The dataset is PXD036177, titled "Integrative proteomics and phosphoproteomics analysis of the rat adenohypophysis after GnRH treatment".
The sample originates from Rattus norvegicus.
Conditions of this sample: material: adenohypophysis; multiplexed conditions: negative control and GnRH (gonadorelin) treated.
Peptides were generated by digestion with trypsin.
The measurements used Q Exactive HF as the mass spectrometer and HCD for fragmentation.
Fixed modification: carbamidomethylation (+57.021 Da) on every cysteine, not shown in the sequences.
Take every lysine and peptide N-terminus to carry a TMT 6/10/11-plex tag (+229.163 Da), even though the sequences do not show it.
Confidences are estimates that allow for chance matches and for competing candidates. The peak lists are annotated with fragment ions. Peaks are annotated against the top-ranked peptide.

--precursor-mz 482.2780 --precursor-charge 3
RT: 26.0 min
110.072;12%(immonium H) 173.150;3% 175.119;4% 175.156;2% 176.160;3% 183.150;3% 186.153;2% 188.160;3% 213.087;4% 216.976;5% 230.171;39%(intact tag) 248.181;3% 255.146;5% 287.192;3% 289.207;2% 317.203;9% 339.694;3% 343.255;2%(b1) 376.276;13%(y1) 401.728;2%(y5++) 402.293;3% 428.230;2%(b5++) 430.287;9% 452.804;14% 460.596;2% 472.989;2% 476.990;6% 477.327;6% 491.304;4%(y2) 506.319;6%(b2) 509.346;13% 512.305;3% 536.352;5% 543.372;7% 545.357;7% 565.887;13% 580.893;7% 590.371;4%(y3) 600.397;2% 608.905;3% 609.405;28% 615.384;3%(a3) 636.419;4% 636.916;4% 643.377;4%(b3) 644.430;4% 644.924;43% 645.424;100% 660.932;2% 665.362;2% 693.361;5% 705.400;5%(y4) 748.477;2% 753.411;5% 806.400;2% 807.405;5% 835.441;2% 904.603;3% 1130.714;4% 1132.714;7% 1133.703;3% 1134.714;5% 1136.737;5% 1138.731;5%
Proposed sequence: IYHPN[Deamidated]VDK (confidence 0.90)
Share of listed intensity explained: 20%
Precursor neutral mass: 1443.812 Da
Stretches of unproven order: none